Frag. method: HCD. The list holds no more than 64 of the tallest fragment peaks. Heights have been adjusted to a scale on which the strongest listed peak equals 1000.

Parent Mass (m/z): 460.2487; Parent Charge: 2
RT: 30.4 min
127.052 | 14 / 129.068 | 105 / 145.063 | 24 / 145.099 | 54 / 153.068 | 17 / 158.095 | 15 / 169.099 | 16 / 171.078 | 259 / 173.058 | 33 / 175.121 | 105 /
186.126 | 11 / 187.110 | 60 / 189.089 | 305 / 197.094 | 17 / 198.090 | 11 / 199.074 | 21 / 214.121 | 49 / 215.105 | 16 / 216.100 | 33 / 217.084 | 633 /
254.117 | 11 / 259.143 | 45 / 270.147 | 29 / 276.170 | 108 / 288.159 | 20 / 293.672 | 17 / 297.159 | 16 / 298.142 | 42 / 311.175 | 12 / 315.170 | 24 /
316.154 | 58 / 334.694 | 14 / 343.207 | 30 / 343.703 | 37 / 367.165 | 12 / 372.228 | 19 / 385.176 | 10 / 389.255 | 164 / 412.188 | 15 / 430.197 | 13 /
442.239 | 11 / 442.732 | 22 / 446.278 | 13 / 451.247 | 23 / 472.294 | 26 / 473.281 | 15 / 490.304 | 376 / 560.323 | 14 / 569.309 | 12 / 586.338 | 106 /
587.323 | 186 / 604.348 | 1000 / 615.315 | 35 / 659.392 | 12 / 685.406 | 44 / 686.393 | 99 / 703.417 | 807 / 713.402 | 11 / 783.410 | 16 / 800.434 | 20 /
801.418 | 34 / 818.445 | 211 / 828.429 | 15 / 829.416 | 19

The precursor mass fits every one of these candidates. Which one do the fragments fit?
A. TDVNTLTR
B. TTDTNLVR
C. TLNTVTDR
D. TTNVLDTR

TDVNTLTR (A). Matched b and y ions per candidate: 10 for A, 2 for B, 2 for C and 3 for D.

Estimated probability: 99%
Annotated peaks: y1 +R at 175.12, y2 +T at 276.17, y3 +L at 389.26, y4 +T at 490.30, y5 +N at 604.35, y6 +V at 703.42, y7 +D at 818.45, b2 +TD at 217.08, b3 +V at 316.15, b4 +N at 430.20, y1-17 at 158.10, y2-17 at 259.14, y3-17 at 372.23, y4-18 at 472.29, y4-17 at 473.28, y5-18 at 586.34, y5-17 at 587.32, y5-18^2+ at 293.67, y6-18 at 685.41, y6-17 at 686.39, y6-18^2+ at 343.21, y6-17^2+ at 343.70, y7-18 at 800.43, y7-17 at 801.42, b2-18 at 199.07, b3-18 at 298.14, b4-18 at 412.19, a2 at 189.09, a3 at 288.16, p-18^2+ at 451.25, int. VN-28 at 186.13, int. DV-28 at 187.11, int. NT-18 at 198.09, int. VN at 214.12, int. DV at 215.11, int. NT at 216.10, int. VNT-18 at 297.16, int. VNT at 315.17